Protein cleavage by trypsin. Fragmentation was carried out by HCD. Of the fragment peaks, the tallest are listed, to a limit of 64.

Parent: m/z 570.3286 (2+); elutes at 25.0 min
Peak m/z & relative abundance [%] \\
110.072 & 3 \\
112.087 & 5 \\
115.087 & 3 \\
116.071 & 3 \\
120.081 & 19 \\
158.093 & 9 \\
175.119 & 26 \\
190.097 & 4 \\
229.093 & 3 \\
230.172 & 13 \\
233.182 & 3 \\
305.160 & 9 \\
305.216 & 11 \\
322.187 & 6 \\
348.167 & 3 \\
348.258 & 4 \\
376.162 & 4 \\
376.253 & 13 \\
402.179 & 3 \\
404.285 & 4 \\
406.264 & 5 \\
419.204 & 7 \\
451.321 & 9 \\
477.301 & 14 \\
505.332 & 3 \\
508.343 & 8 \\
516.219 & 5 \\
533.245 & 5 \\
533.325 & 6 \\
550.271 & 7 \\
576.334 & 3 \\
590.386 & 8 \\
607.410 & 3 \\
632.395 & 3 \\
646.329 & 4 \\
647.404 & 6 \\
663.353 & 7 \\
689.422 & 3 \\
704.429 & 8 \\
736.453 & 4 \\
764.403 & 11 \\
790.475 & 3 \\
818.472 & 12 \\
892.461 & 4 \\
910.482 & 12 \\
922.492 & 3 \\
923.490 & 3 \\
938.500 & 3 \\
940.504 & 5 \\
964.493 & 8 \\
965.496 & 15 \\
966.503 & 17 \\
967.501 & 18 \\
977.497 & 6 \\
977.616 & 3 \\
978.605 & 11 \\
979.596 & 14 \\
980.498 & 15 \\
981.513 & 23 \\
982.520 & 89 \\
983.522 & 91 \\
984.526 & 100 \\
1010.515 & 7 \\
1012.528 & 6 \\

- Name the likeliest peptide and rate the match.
  [TMTpro]-ATLGGNFR 99%

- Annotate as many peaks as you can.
  175.119: y1
322.187: y2
550.271: y5
663.353: y6
764.403: y7
376.253: b1
477.301: b2
590.386: b3
647.404: b4
704.429: b5
818.472: b6
158.093: y1-17
305.160: y2-17
419.204: y3-17
533.245: y5-17
646.329: y6-17
348.258: a1
790.475: a6
229.093: internal-GGN
376.162: internal-GGNF
112.087: imm R-17
120.081: imm F
305.216: intact tag

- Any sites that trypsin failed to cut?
  None.

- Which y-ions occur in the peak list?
  y1, y2, y5, y6 and y7.

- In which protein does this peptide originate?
  Low-density lipoprotein receptor-related protein 2 (LRP2, P98164), residues 2535 to 2542.